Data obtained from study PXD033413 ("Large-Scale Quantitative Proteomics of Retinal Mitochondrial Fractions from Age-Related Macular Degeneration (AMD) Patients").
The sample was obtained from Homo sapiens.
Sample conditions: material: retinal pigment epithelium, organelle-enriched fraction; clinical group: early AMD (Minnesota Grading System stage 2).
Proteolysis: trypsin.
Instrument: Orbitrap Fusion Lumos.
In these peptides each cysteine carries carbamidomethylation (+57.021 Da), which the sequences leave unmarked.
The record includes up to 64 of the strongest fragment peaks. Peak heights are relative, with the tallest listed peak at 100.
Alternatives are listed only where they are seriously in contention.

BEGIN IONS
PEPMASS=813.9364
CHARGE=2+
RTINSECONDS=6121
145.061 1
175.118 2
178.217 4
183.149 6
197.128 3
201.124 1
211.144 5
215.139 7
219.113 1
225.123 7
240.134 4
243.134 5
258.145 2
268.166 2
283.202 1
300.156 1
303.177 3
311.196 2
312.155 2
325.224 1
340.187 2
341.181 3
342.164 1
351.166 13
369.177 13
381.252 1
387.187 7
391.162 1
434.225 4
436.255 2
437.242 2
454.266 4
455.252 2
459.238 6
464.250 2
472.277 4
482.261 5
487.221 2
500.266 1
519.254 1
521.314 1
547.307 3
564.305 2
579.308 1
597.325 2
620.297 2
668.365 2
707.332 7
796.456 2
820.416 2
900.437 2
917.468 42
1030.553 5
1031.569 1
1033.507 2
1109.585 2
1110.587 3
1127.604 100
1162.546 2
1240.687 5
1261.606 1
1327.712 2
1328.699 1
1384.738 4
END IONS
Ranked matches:
#1 ELGSLPLPLSTSEQR | almost certain
Chemical formula: C70H119N19O25 | Theoretical neutral mass: 1625.8625 Da | Precursor error: -2.6 ppm | Backbone bonds with an ion: 12 of 14 | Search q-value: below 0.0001 | Protein match: Syntaxin-12 (STX12, Q86Y82) | Location: 83-97 | Organism: Homo sapiens
Identified fragments:
175.118,y1
303.177,y2
519.254,y4
620.297,y5
707.332,y6
820.416,y7
917.468,y8
459.238,y8++
1030.553,y9
1127.604,y10
564.305,y10++
1240.687,y11
1327.712,y12
1384.738,y13
243.134,b2
300.156,b3
387.187,b4
500.266,b5
597.325,b6
900.437,y8-NH3
1109.585,y10-H2O
1110.587,y10-NH3
225.123,b2-H2O
369.177,b4-H2O
482.261,b5-H2O
579.308,b6-H2O
215.139,a2
472.277,a5
145.061,internal-GS
183.149,internal-LP-CO
201.124,internal-SL
211.144,internal-LP
240.134,internal-LGS-H2O
258.145,internal-LGS